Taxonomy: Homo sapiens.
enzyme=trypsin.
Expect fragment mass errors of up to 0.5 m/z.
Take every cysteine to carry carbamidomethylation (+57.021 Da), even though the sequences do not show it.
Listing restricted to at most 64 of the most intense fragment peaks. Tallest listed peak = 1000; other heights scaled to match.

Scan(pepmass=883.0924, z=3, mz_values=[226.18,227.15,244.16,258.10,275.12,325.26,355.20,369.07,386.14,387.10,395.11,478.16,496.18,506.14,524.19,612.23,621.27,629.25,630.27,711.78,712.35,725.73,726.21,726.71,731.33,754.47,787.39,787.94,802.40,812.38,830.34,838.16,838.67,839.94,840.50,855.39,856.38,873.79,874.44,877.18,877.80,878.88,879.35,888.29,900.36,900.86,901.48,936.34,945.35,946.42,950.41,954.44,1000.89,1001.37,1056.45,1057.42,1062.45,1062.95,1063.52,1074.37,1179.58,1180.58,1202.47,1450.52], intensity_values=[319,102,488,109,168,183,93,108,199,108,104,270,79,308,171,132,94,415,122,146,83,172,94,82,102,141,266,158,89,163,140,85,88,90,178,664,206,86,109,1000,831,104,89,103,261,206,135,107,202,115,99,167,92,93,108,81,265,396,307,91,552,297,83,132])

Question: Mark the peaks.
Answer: y(2)-H2O at 226.18; y(2) at 244.16; y(3)-NH3 at 355.20; b(3)-H2O at 369.07; a(4) at 496.18; b(4)-H2O at 506.14; b(4) at 524.19; y(5)-NH3 at 612.23; b(5) at 621.27; y(5) at 629.25; y(5) 13C at 630.27; b(6)-H2O at 731.33; y(19)+++ at 754.47; y(13)++ at 787.39; b(7)-H2O at 830.34; y(7) at 855.39; y(7) 13C at 856.38; precursor-H2O+++ at 877.18; y(15)++ at 900.36; y(8)-H2O or b(16)-H2O++ at 936.34; b(8) or b(16)++ at 945.35; y(16)++ at 950.41; y(8) at 954.44; b(9)-H2O at 1056.45; y(18)++ at 1062.95; b(9) at 1074.37; y(10) at 1179.58; y(10) 13C at 1180.58

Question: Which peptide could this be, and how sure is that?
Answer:
1) EPCHPKVPEPCHPKVPEPCQPK (0.99)

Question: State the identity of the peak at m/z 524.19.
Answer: m/z 524.19 represents b(4), namely the first 4 residues (EPCH), charge 1+.

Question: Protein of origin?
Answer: Cornifin-A (SPRR1A, P35321), residues 39 to 60; number of other genes with the same peptide: 1.

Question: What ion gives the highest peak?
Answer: Ion: precursor-H2O+++. m/z: 877.18. Corresponds to the whole peptide after loss of water.